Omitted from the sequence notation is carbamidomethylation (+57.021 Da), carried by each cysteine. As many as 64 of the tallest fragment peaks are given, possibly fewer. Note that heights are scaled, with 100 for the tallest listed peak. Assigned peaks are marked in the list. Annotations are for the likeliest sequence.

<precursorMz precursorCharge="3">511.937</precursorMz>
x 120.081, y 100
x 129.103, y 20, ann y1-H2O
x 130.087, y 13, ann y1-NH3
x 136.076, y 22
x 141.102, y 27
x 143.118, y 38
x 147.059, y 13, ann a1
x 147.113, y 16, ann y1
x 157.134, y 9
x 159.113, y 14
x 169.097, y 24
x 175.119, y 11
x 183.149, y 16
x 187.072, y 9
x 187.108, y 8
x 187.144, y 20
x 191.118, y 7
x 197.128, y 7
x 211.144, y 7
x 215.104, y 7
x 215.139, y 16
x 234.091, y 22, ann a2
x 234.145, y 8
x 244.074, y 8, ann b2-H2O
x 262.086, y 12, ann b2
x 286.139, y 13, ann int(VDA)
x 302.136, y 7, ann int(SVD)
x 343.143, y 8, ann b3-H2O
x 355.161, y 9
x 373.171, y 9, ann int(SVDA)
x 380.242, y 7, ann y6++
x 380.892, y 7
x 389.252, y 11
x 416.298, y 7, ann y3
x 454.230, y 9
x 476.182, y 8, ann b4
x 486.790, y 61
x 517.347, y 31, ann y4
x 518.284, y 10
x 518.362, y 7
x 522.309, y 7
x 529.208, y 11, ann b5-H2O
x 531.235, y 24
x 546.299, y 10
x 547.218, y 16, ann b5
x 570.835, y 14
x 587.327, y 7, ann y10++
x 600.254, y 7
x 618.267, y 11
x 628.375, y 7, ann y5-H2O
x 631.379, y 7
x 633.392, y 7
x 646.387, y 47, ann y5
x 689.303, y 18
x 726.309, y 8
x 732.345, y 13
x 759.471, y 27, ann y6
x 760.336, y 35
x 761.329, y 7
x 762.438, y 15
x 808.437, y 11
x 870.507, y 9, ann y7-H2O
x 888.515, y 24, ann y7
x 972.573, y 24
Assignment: [Carbamyl]-MSVDAVEIETLRK
Certainty: 0.85
Other possibilities: none found
Mods: carbamylation on the N-terminus | Formula: C64H112N18O23S | Calculated mass: 1532.7868 Da | Matched intensity: 33% | Backbone bonds with an ion: 10 of 12 | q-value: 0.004 | Taxon: Homo sapiens

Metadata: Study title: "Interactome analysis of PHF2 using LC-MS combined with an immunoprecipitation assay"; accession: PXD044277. Derived from Homo sapiens. Sample conditions: strain: HepG2; material: cells; genotype: overexpression of Flag/SBP-tagged PHF2; extract: anti-Flag affinity pull-down; treatment: bait: Flag/SBP-PHF2. The peptides come from proteins digested with trypsin. Setup: Q Exactive, HCD.